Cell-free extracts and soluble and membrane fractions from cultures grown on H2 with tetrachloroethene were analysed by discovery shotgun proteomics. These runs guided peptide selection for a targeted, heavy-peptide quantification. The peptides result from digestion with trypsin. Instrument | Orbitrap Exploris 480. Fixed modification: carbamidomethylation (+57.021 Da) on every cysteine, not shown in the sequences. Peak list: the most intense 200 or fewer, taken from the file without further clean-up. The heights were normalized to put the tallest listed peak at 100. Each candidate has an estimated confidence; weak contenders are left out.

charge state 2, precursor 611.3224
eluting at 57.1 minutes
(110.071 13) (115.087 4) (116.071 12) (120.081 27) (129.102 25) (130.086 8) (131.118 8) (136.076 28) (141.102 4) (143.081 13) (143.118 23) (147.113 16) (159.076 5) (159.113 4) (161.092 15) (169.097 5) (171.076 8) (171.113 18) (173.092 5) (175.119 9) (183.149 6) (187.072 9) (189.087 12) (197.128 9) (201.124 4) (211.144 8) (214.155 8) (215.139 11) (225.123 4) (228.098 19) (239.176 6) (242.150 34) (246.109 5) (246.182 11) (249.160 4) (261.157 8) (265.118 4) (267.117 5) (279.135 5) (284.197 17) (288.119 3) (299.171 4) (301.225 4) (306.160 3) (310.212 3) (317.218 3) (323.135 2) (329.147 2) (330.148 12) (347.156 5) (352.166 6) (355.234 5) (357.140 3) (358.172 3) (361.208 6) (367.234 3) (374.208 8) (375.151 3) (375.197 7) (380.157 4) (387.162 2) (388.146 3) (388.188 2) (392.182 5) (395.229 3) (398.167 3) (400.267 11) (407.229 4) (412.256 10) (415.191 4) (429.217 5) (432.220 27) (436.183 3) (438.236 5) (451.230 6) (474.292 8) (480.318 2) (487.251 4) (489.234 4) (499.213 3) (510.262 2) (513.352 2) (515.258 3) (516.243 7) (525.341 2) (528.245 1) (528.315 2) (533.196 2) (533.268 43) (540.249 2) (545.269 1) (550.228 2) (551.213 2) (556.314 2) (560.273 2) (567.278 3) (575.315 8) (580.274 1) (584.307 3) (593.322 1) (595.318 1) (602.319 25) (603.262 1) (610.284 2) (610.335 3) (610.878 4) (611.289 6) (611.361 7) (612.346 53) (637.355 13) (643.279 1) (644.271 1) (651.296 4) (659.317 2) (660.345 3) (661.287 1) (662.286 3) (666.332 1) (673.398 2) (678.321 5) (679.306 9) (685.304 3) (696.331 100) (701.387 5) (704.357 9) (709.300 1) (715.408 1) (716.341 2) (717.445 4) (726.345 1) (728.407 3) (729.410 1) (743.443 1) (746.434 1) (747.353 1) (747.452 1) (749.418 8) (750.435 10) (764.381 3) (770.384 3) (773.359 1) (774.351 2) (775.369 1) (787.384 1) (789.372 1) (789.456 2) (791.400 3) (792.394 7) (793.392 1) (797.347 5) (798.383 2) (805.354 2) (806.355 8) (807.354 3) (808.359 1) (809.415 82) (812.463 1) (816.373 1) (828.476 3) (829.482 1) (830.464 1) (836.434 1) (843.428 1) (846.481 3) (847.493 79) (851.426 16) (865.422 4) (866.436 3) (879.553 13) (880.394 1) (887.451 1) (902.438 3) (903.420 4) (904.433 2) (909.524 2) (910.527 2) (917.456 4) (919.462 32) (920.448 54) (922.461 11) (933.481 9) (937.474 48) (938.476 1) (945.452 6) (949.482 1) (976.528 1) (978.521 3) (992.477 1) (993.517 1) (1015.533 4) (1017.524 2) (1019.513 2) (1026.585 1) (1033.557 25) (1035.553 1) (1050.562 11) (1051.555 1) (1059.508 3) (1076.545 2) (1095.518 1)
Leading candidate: STGEPLYLDVK (confidence 99%)
Modified residues: none; Elemental formula: C55H88N12O19; Calculated monoisotopic mass: 1220.6289 Da; Error: +1.1 ppm; Intensity explained: 23%; Cleavages seen: 9 of 10; Neutral mass: 1220.630 Da; Peptide ends: one end was not made by the enzyme
Peak annotations:
mz,ion
147.11,y1
246.18,y2
361.21,y3
474.29,y4
637.36,y5
750.44,y6
847.49,y7
976.53,y8
1033.56,y9
189.09,b2
246.11,b3
375.15,b4
129.10,y1-H2O
130.09,y1-NH3
830.46,y7-NH3
171.08,b2-H2O
228.10,b3-H2O
357.14,b4-H2O
567.28,b6-H2O
843.43,b8-H2O
161.09,a2
347.16,a4
602.32,prec-H2O++
288.12,int. TGE
374.21,int. PLY
392.18,int. YLD
701.39,int. PLYLDV
136.08,imm Y